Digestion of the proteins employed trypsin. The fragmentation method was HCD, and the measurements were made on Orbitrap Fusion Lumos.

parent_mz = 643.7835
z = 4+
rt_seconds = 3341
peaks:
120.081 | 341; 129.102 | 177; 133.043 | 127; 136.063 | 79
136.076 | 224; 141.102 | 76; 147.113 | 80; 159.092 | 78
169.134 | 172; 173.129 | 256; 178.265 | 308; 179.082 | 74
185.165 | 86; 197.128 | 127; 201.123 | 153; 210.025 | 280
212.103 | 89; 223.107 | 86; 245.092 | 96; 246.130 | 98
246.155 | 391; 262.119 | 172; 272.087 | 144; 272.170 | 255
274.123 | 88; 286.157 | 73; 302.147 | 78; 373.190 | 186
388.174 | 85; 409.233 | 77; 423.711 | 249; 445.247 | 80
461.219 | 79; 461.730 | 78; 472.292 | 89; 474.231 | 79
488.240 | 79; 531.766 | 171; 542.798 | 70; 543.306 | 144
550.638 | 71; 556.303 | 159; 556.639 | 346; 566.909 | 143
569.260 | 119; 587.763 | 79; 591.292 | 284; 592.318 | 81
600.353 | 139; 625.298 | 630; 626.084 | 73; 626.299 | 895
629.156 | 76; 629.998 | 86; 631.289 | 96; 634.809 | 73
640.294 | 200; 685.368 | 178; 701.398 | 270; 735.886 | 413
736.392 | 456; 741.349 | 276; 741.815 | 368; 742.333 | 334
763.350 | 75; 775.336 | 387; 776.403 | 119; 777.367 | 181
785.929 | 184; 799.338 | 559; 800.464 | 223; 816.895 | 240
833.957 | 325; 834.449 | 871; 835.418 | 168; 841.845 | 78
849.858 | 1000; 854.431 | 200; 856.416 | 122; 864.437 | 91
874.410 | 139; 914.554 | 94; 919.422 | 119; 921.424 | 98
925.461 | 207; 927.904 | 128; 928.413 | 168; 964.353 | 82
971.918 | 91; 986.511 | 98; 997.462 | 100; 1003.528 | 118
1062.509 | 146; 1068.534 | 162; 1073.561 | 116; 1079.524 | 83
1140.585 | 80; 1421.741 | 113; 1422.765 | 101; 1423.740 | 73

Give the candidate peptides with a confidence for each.
C[Carbamidomethyl]NKDLSGVTDC[Carbamidomethyl]MEHALTAC[Carbamidomethyl]HPR (prob. 99%)

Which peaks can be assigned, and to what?
133.043 a1; 272.170 y2; 388.174 b7++; 409.233 y3; 488.240 b9++; 531.766 y9++; 566.909 y14+++; 569.260 y4; 587.763 y10-NH3++; 631.289 b5; 640.294 y5; 741.349 y6; 741.815 y12++; 775.336 b7; 799.338 y13++; 849.858 y14++; 854.431 y7; 874.410 b8; 925.461 y8; 927.904 y16++; 928.413 y16++ iso1; 1062.509 y9

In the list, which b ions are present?
b5, b7, b8 and b9.

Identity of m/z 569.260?
m/z 569.260 is assigned as y4, that is, the last 4 residues (CHPR), charge 1+.